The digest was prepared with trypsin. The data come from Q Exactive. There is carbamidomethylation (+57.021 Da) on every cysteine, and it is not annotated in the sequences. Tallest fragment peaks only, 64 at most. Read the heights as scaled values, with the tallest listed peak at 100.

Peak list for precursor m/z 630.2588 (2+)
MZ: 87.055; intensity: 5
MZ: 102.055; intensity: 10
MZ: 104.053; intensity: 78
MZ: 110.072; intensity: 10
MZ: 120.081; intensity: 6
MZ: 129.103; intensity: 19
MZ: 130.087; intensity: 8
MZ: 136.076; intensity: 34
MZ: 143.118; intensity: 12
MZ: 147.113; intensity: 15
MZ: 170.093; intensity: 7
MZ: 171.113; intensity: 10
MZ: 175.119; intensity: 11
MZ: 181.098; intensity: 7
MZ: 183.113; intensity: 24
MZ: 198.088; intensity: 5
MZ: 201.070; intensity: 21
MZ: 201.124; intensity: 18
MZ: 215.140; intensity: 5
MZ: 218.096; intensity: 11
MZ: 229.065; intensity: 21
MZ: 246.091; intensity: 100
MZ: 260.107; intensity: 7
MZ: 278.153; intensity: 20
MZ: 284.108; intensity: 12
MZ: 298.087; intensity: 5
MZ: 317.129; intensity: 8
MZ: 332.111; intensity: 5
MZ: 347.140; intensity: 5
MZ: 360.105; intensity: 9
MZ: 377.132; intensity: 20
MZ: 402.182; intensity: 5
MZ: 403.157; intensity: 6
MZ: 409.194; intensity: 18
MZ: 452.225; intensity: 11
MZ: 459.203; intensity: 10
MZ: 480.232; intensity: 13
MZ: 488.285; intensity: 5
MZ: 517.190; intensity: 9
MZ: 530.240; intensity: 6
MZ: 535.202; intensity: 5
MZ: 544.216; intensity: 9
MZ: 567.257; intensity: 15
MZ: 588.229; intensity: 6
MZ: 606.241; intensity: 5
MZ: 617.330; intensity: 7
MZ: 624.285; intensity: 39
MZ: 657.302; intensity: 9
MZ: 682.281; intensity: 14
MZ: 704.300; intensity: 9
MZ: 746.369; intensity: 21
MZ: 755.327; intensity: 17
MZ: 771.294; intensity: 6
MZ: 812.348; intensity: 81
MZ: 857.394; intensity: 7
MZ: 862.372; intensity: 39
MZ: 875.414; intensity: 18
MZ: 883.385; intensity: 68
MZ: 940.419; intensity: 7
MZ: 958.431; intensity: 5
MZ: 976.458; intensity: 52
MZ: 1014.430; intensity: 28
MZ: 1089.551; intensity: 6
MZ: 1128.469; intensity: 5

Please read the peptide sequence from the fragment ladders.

The precursor appears at m/z 630.2588 with charge 2+; its neutral mass is 1258.503 Da.

y series, C-terminal residue first, counted from water plus a proton (19.018):
y1 147.113: +128.095 = K
y2 278.153: +131.040 = M
y3 409.194: +131.041 = M
y4 480.232: +71.038 = A
y6 624.285: +144.053 = maybe G + S; order not shown
y7 755.327: +131.042 = M
y8 812.348: +57.021 = G
y9 883.385: +71.037 = A
y10 1014.430: +131.045 = M
y11 1128.469: +114.039 = N
MH+ exceeds the last y ion by 131.04, corresponding to M

The b-ion series, read from the N-terminus, with a start of 1.007 (one proton):
b2 246.091: +245.084 = maybe M + N; order not shown
b3 377.132: +131.041 = M

Result: MNMAGM(144.053 Da)AMMK, incomplete where a mass is shown.

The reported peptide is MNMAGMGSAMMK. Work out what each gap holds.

144.053: GS, 144.053 by calculation
The peptide's calculated mass is 1258.500 Da.

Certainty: near certain, 99%
Assigned peaks: 87.06 immonium N, 104.05 immonium M, 129.10 y1-H2O, 130.09 y1-NH3, 147.11 y1, 218.10 a2, 229.07 b2-NH3, 246.09 b2, 260.11 int MAG, 278.15 y2, 317.13 int NMA, 347.14 int MGSA, 360.11 b3-NH3, 377.13 b3, 409.19 y3, 480.23 y4, 624.29 y6, 755.33 y7, 812.35 y8, 883.39 y9, 1014.43 y10, 1128.47 y11
Probable second peptide in the scan: GLITEEEALER (2+, m/z 630.33): 171.11 b2, 175.12 y1, 488.29 y4, 617.33 y5, 746.37 y6, 875.41 y7, 976.46 y8, 1089.55 y9